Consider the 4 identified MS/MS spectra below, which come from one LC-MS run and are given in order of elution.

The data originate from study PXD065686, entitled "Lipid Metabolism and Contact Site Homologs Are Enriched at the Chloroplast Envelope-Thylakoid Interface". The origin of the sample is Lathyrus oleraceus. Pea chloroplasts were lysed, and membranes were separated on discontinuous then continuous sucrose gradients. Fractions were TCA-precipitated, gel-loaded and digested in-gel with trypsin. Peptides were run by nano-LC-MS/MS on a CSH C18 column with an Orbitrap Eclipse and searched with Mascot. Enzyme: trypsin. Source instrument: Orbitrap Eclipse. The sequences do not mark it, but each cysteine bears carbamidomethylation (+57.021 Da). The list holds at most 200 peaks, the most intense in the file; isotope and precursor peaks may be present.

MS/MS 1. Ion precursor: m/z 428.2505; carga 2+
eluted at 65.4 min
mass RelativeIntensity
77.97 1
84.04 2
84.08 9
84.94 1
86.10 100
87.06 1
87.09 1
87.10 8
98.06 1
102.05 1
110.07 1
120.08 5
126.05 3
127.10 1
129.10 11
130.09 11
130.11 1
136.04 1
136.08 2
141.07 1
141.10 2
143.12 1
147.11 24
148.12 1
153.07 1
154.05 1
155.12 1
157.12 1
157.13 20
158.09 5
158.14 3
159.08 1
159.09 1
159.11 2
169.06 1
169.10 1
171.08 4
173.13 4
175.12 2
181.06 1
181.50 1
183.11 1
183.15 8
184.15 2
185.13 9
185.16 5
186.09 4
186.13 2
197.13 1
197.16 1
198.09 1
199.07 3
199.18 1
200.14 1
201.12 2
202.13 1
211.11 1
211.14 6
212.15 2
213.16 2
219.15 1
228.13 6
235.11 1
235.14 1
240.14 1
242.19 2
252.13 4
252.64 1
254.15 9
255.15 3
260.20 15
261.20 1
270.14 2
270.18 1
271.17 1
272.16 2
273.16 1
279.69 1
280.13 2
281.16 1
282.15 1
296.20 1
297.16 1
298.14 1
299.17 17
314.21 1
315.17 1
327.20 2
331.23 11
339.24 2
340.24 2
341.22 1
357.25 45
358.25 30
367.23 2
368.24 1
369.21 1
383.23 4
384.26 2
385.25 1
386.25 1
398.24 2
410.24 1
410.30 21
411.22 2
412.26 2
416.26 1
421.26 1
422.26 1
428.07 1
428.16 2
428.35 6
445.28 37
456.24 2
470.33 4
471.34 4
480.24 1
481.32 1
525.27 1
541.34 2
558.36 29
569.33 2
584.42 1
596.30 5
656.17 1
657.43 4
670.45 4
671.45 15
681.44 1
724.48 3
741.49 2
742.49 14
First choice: (-17.03)-QSVINALK
Match probability: 99%
Other candidates: none
Precursor mass error: +0.3 ppm; Backbone bonds with an ion: 6 of 7; Organism: Pisum sativum
What each peak is: y1+ (147.11); y2+ (260.20); y3+ (331.23); y4+ (445.28); y5+ (558.36); y5++ (279.69); y6+ (657.43); b2+ (199.07); b3+ (298.14); b4+ (411.22); b5+ (525.27); b6+ (596.30); y1-H2O+ (129.10); y1-NH3+ (130.09); y2-H2O+ (242.19); y3-NH3+ (314.21); y5-NH3+ (541.34); y5-NH3++ (271.17); b2-H2O+ (181.06); b3-H2O+ (280.13); a1+ (84.04); a2+ (171.08); a3+ (270.14); a4+ (383.23); internal NA-CO (158.09); internal VI-CO (185.16); internal NA (186.09); internal IN-CO (200.14); internal VI (213.16); internal IN (228.13); internal INA (299.17); internal VIN (327.20); internal VINA (398.24); internal INAL (412.26); imm(K-NH3) (84.08); imm(L/I) (86.10); imm(N) (87.06); imm(L/I) isotope (87.10); y1-H2O+ isotope (130.11); y1+ isotope (148.12); y2+ isotope (261.20)
Looks chimeric with: IASLIPIK [z=2] - b2+ (185.13); b3+ (272.16); y3+ (357.25); b4+ (385.25); y4+ (470.33); y6+ (670.45); y7+ (741.49)

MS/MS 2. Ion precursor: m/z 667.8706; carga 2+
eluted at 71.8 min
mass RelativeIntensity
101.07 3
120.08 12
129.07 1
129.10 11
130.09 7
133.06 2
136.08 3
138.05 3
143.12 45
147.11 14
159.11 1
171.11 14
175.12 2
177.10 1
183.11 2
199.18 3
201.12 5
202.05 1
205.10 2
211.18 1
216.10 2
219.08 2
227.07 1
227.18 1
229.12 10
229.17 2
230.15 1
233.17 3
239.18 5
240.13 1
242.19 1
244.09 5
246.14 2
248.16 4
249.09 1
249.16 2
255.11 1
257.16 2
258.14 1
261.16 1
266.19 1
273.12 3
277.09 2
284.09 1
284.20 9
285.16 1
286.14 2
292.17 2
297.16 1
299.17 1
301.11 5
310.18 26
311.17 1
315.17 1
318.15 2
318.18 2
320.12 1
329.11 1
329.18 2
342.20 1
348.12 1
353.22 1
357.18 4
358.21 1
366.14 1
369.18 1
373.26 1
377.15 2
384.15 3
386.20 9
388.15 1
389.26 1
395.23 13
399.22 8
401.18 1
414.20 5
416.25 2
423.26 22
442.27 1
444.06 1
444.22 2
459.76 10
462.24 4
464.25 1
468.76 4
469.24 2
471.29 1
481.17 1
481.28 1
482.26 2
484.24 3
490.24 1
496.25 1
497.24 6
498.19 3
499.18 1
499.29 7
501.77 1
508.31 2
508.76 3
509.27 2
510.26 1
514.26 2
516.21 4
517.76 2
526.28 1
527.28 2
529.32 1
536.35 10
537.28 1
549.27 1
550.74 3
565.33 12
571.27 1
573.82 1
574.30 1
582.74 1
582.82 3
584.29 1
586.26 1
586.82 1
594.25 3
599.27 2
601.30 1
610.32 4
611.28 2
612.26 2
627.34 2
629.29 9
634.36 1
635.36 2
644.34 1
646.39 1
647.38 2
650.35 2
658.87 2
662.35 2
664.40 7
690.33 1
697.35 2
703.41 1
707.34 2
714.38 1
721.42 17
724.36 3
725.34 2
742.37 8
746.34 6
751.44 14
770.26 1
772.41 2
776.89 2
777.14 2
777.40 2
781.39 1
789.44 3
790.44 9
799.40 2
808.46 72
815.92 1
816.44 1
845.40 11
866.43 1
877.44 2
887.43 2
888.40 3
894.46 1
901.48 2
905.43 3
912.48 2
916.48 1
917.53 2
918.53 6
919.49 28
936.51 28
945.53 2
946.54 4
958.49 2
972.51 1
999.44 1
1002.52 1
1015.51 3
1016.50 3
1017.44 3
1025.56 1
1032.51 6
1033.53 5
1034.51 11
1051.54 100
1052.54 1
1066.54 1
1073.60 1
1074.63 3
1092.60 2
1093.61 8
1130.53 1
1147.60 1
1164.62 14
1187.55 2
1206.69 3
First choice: GLIDQGSQILYK
Match probability: 99%
Other candidates: none
Precursor mass error: +1.9 ppm; Backbone bonds with an ion: 10 of 11; Organism: Pisum sativum
What each peak is: y1+ (147.11); y2+ (310.18); y3+ (423.26); y4+ (536.35); y5+ (664.40); y6+ (751.44); y7+ (808.46); y8+ (936.51); y8++ (468.76); y9+ (1051.54); y9++ (526.28); y10+ (1164.62); y10++ (582.82); b2+ (171.11); b3+ (284.20); b4+ (399.22); b5+ (527.28); b8+ (799.40); b9+ (912.48); b10+ (1025.56); y1-H2O+ (129.10); y1-NH3+ (130.09); y2-H2O+ (292.17); y5-NH3+ (647.38); y7-H2O+ (790.44); y8-NH3+ (919.49); y8-H2O++ (459.76); y9-H2O+ (1033.53); y9-NH3+ (1034.51); y9-NH3++ (517.76); y10-NH3+ (1147.60); y10-NH3++ (574.30); b3-H2O+ (266.19); b5-H2O+ (509.27); b5-NH3+ (510.26); b8-H2O+ (781.39); b9-H2O+ (894.46); a2+ (143.12); a5+ (499.29); p-H2O++ (658.87); internal LI-CO (199.18); internal ID-CO (201.12); internal SQ (216.10); internal LI (227.18); internal ID (229.12); internal DQ (244.09); internal QGS-H2O (255.11); internal QGS (273.12); internal DQG (301.11); internal SQI-H2O (311.17); internal SQI (329.18); internal LID (342.20); internal IDQ (357.18); internal GSQI (386.20); internal DQGS (388.15); internal QGSQ (401.18); internal IDQG (414.20); internal SQIL (442.27); imm(Q) (101.07); imm(Y) (136.08); y9+ isotope (1052.54)
Looks chimeric with: FGDGIVFDSSYK [z=2] - b2+ (205.10); b3+ (320.12); b4+ (377.15); y4+ (484.24); y5+ (599.27); y6+ (746.34); y7+ (845.40); y8+ (958.49); y9+ (1015.51); y10+ (1130.53); y11+ (1187.55)

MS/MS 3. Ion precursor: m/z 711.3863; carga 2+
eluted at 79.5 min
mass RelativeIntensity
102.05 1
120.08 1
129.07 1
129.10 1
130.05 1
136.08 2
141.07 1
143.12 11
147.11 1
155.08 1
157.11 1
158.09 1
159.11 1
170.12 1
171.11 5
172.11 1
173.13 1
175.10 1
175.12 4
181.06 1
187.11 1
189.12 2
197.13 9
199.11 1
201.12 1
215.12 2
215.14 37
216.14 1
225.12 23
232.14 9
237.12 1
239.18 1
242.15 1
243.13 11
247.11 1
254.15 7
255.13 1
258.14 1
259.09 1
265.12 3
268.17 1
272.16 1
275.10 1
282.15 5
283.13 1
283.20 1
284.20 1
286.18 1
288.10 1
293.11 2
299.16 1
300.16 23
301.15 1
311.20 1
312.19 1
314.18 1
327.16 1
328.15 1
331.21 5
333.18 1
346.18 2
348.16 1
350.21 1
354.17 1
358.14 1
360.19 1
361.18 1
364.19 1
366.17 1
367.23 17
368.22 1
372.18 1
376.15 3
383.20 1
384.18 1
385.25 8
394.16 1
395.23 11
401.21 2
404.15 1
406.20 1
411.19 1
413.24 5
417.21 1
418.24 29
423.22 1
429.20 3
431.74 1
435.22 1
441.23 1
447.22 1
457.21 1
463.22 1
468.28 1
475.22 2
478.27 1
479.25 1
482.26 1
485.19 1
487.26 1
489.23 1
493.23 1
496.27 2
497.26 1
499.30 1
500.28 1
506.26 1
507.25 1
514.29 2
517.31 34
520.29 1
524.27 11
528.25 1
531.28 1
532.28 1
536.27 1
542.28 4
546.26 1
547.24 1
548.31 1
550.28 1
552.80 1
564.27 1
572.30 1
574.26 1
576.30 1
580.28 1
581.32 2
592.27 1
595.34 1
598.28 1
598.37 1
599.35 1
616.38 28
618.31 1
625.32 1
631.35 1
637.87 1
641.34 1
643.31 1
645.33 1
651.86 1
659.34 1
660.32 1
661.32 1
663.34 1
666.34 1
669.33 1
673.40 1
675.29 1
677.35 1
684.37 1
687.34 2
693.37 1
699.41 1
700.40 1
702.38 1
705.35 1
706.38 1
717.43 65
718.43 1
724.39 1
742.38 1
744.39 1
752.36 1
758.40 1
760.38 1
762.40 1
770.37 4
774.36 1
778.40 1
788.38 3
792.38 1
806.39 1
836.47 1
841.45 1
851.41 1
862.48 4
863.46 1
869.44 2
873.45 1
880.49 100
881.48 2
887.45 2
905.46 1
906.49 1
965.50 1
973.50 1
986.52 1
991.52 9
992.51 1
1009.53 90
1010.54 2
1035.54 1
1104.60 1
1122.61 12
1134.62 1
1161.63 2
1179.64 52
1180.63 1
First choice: ELGLEYTVVSVGR
Match probability: 99%
Other candidates: none
Precursor mass error: +1.3 ppm; Backbone bonds with an ion: 11 of 12
What each peak is: y1+ (175.12); y2+ (232.14); y3+ (331.21); y4+ (418.24); y5+ (517.31); y6+ (616.38); y7+ (717.43); y8+ (880.49); y9+ (1009.53); y10+ (1122.61); y11+ (1179.64); b2+ (243.13); b3+ (300.16); b4+ (413.24); b5+ (542.28); b6+ (705.35); b7+ (806.39); b8+ (905.46); y1-H2O+ (157.11); y1-NH3+ (158.09); y2-NH3+ (215.12); y3-NH3+ (314.18); y4-NH3+ (401.21); y5-H2O+ (499.30); y5-NH3+ (500.28); y6-H2O+ (598.37); y6-NH3+ (599.35); y7-H2O+ (699.41); y7-NH3+ (700.40); y7-H2O++ (350.21); y8-H2O+ (862.48); y8-NH3+ (863.46); y8-H2O++ (431.74); y9-H2O+ (991.52); y10-H2O+ (1104.60); y10-H2O++ (552.80); y11-H2O+ (1161.63); y11-H2O++ (581.32); b2-H2O+ (225.12); b3-H2O+ (282.15); b4-H2O+ (395.23); b5-H2O+ (524.27); b6-H2O+ (687.34); b7-H2O+ (788.38); b8-H2O+ (887.45); b9-H2O+ (986.52); a1+ (102.05); a2+ (215.14); a3+ (272.16); a4+ (385.25); a5+ (514.29); a6+ (677.35); a7+ (778.40); p-H2O++ (702.38); internal LG-CO (143.12); internal VS-CO (159.11); internal LG (171.11); internal TV-CO (173.13); internal VS (187.11); internal TV (201.12); internal YT-CO (237.12); internal YT-H2O (247.11); internal YT (265.12); internal VVS-H2O (268.17); internal EY-H2O (275.10); internal LGL (284.20); internal VVS (286.18); internal EY (293.11); internal YTV-H2O (346.18); internal YTV (364.19); internal EYT-H2O (376.15); internal EYT (394.16); internal LEY (406.20); internal GLEY (463.22); internal EYTV (493.23); internal LEYT (507.25); imm(Y) (136.08); y7+ isotope (718.43); y8+ isotope (881.48); y9-H2O+ isotope (992.51); y9+ isotope (1010.54); y11+ isotope (1180.63)

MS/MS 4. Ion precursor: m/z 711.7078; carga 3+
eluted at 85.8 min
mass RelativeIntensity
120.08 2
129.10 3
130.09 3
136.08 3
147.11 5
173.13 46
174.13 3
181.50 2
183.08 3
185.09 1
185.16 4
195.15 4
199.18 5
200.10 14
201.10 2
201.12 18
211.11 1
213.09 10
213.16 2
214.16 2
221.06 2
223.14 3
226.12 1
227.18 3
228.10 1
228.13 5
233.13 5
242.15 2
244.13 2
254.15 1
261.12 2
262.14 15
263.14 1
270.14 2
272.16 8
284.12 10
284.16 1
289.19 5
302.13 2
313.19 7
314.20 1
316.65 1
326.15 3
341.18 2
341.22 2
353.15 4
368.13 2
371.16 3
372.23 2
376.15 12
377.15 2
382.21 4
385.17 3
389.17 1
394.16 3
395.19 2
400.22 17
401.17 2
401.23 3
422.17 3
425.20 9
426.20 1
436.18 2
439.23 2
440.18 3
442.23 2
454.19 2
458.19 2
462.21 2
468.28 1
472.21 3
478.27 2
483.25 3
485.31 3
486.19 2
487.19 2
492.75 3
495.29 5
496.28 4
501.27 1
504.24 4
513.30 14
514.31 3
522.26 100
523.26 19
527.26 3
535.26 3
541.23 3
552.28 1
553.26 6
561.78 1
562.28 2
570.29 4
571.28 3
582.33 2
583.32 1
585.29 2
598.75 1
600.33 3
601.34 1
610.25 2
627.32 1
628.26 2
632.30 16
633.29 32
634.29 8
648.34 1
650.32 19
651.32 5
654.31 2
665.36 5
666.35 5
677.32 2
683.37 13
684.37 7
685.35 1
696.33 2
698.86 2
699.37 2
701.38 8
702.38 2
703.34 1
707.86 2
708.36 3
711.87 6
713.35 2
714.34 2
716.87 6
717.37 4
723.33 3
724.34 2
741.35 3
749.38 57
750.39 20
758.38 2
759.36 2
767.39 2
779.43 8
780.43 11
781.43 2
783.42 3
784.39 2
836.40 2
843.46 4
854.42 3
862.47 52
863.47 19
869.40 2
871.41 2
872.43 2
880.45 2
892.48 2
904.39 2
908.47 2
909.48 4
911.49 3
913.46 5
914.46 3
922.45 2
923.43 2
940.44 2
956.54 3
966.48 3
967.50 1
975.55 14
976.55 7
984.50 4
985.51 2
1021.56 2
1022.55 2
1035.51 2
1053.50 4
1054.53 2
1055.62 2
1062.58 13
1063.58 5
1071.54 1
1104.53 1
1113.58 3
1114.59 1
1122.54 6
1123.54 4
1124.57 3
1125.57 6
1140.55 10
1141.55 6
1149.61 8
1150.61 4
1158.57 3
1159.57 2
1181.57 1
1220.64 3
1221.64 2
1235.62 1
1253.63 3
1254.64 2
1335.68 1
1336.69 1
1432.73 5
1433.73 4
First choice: SIAQISTPDASSLLVQPYDK
Match probability: 99%
Other candidates: none
Precursor mass error: +0.7 ppm; Backbone bonds with an ion: 18 of 19; Organism: Pisum sativum
What each peak is: y1+ (147.11); y2+ (262.14); y3+ (425.20); y4+ (522.26); y5+ (650.32); y6+ (749.38); y7+ (862.47); y8+ (975.55); y9+ (1062.58); y10+ (1149.61); y11+ (1220.64); y12+ (1335.68); y13+ (1432.73); y13++ (716.87); y14++ (767.39); b2+ (201.12); b3+ (272.16); b4+ (400.22); b5+ (513.30); b6+ (600.33); b7+ (701.38); b9+ (913.46); b10+ (984.50); b11+ (1071.54); b12+ (1158.57); y1-H2O+ (129.10); y1-NH3+ (130.09); y2-H2O+ (244.13); y4-H2O+ (504.24); y5-H2O+ (632.30); y5-NH3+ (633.29); y5-H2O++ (316.65); y13-H2O++ (707.86); y13-NH3++ (708.36); y14-H2O++ (758.38); b3-H2O+ (254.15); b4-H2O+ (382.21); b5-H2O+ (495.29); b5-NH3+ (496.28); b6-H2O+ (582.33); b7-H2O+ (683.37); b8-H2O+ (780.43); b10-H2O+ (966.48); b12-H2O+ (1140.55); b13-H2O+ (1253.63); a2+ (173.13); a4+ (372.23); a5+ (485.31); internal PD-CO (185.09); internal LV-CO (185.16); internal LL-CO (199.18); internal AQ (200.10); internal PD (213.09); internal LV (213.16); internal QI-CO (214.16); internal QP (226.12); internal LL (227.18); internal VQ (228.13); internal PY-CO (233.13); internal QI (242.15); internal PY (261.12); internal PDA (284.12); internal IAQ (313.19); internal LVQ (341.22); internal PDAS (371.16); internal PYD (376.15); internal TPDA (385.17); internal STPD (401.17); internal PDASS (458.19); imm(Y) (136.08); a2+ isotope (174.13); internal AQ isotope (201.10); y2+ isotope (263.14); internal PYD isotope (377.15); y3+ isotope (426.20); b5+ isotope (514.31); y4+ isotope (523.26); b6+ isotope (601.34); y5-NH3+ isotope (634.29); y5+ isotope (651.32); b7+ isotope (702.38); y13++ isotope (717.37); y6+ isotope (750.39); b8-H2O+ isotope (781.43); y7+ isotope (863.47); b9+ isotope (914.46); b10-H2O+ isotope (967.50); y8+ isotope (976.55); y9+ isotope (1063.58); b12-H2O+ isotope (1141.55); y10+ isotope (1150.61); b12+ isotope (1159.57); y11+ isotope (1221.64); b13-H2O+ isotope (1254.64); y12+ isotope (1336.69); y13+ isotope (1433.73)